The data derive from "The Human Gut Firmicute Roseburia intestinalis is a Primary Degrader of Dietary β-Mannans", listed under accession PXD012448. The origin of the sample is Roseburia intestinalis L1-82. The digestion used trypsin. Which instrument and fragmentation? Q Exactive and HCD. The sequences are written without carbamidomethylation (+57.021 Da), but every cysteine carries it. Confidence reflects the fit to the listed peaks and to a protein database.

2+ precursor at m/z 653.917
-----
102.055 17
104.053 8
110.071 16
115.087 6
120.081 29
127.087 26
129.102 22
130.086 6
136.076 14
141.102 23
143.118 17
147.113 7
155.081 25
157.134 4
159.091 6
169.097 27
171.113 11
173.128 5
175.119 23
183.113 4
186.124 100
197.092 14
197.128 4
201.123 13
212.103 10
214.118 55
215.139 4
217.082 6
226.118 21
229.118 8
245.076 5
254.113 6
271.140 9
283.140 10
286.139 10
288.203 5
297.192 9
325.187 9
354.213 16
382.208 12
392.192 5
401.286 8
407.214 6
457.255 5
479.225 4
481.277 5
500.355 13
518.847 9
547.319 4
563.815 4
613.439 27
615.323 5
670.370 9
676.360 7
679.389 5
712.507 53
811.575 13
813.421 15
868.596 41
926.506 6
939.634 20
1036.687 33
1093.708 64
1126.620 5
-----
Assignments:
a2	186.12
y11	1093.71
b2	214.12
y6	712.51
y8	868.60
y10	1036.69
int PA	169.10
y5	613.44
int GP-CO	127.09
int GP	155.08
int PA-CO	141.10
y1	175.12
int GPA	226.12
y9	939.63
b2-NH3	197.09
y7	811.58
y4	500.36
int GPAG	283.14
int VGPA	325.19
b3	271.14
y10^2+	518.85
y3	401.29
b3-NH3	254.11
y2	288.20
b6-NH3	479.23
Best candidate: NVGPAGVVIVIIR (high, 99%)
PTMs: none | Chemical formula: C60H107N17O15 | Calculated mass: 1305.8133 Da | Matched intensity: 65% | Backbone bonds with an ion: 11 of 12 | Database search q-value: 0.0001 | Protein match: Phosphoserine aminotransferase (serC, C7GAG2) | Protein positions: 196-208 | Species: Roseburia intestinalis | Residues whose order the peaks leave open: N1-V2